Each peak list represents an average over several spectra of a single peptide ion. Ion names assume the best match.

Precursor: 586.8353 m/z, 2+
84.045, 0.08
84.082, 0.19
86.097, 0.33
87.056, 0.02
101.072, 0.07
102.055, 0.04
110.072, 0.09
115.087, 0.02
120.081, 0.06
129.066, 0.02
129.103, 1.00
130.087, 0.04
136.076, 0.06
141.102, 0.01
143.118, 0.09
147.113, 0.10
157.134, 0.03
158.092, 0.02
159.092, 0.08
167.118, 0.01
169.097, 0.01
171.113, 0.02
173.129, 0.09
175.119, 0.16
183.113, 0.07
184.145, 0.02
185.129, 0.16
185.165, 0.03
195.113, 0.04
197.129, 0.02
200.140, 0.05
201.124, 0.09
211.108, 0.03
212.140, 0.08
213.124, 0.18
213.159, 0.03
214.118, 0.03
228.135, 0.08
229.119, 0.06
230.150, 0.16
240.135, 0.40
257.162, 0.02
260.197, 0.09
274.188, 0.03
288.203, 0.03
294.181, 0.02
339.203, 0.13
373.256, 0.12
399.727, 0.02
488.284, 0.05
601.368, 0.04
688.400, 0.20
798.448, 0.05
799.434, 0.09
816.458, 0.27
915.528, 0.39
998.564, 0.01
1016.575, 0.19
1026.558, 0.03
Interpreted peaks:
y1 +R: 175.119
y2 +V: 274.188
y3 +V: 373.256
y4 +D: 488.284
y5 +L: 601.368
y6 +S: 688.400
y7 +Q: 816.458
y8 +V: 915.528
y9 +T: 1016.575
y1-NH3: 158.092
y2-NH3: 257.162
y7-H2O: 798.448
y7-NH3: 799.434
y7-H2O^2: 399.727
b2-H2O: 240.135
b3-H2O: 339.203
a1: 129.103
a2: 230.150
int(TV-CO): 173.129
int(TV-H2O): 183.113
int(VQ-CO): 200.140
int(TV): 201.124
int(VQ): 228.135
int(LD): 229.119
immonium Q-NH3: 84.045
immonium L/I: 86.097
immonium Q: 101.072
Candidates, best first:
- [+57.0215]-VTVQSLDVVR [99%]
PTMs: carbamidomethylation on the N-terminus; Theoretical neutral mass: 1171.6561 Da; Backbone bonds with an ion: 9 of 9

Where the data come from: The sample was sourced from Escherichia coli. Fragmentation mode: HCD.